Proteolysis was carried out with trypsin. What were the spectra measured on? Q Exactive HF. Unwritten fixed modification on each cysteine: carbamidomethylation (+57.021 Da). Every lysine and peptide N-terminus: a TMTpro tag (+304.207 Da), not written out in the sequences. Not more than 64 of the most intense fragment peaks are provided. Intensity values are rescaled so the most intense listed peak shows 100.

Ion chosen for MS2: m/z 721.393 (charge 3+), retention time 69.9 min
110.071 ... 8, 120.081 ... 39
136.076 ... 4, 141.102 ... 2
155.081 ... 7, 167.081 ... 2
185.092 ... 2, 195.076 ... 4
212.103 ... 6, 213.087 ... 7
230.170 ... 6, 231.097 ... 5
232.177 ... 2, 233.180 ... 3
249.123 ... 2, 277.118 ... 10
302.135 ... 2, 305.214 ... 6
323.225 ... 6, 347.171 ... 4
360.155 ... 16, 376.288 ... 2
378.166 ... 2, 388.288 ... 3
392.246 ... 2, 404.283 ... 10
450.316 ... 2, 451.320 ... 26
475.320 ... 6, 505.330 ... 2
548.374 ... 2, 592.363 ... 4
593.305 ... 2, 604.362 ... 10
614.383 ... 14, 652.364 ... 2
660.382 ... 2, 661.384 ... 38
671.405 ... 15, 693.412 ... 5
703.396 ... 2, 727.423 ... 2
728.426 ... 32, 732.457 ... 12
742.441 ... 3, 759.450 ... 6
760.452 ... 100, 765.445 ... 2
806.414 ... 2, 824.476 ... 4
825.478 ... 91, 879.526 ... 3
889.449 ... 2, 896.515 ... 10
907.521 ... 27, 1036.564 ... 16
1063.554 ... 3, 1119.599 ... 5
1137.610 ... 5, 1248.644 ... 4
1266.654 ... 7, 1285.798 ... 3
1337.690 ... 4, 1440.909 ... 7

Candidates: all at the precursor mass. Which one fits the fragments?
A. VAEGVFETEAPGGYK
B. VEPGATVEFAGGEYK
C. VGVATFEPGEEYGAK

A, i.e. VAEGVFETEAPGGYK.

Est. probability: 0.99
Fragment matches: Imm-F at 120.081 | Imm-Y at 136.076 | internal-PG at 155.081 | internal-PGG at 212.103 | internal-ET-18 at 213.087 | internal-ET at 231.097 | internal-FE-28 at 249.123 | internal-FE at 277.118 | internal-TEA at 302.135 | whole tag at 305.214 | internal-FET-18 at 360.155 | a1 at 376.288 | internal-FET at 378.166 | b1 at 404.283 | y1 at 451.320 | b2 at 475.320 | b3 at 604.362 | y2 at 614.383 | b4 at 661.384 | y3 at 671.405 | y4 at 728.426 | a5 at 732.457 | b5-18 at 742.441 | b5 at 760.452 | y5 at 825.478 | a6 at 879.526 | y6 at 896.515 | b6 at 907.521 | b7 at 1036.564 | b8-18 at 1119.599 | b8 at 1137.610 | b9-18 at 1248.644 | b9 at 1266.654 | b10 at 1337.690